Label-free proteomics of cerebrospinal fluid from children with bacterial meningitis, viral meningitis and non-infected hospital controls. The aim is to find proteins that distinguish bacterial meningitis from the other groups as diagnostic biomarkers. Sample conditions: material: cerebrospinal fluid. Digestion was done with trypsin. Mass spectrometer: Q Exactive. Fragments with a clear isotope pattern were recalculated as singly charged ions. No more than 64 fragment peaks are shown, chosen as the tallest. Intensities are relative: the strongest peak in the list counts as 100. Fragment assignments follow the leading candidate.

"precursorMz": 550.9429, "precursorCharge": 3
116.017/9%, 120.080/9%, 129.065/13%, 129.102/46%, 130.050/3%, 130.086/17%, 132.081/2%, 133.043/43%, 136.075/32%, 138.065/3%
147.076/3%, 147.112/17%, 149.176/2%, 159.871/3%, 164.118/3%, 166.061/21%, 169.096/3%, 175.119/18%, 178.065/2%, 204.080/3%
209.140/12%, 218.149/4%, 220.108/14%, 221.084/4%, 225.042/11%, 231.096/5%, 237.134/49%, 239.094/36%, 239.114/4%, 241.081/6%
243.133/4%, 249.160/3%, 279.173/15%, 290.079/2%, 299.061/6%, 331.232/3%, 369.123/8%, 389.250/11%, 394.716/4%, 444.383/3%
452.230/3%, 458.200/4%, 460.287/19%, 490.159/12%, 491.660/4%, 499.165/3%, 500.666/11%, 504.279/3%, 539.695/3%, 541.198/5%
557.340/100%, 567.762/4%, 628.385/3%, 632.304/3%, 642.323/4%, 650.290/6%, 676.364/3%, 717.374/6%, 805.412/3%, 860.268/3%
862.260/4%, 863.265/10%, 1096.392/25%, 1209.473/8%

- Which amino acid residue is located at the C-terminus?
  Residue: arginine (R).

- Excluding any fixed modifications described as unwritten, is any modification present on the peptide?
  Yes. Reportable: carbamidomethylation on C9.

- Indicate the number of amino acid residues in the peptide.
  Length: 14 residues.

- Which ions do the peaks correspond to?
  175.119 y1; 389.250 y3; 460.287 y4; 557.340 y5; 279.173 y5 2+; 717.374 y6; 676.364 b6; 805.412 b7; 133.043 imm C(cam); 136.075 imm Y

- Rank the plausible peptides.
  AKAYLEEEC[+57.0215]PATLR
Assignment confidence: 99%

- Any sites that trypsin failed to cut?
  The missed-cleavage count is 1, with no cut after K2.

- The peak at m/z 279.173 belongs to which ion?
  The identity of the m/z 279.173 peak is y5 2+: the last 5 residues (PATLR), charge 2+.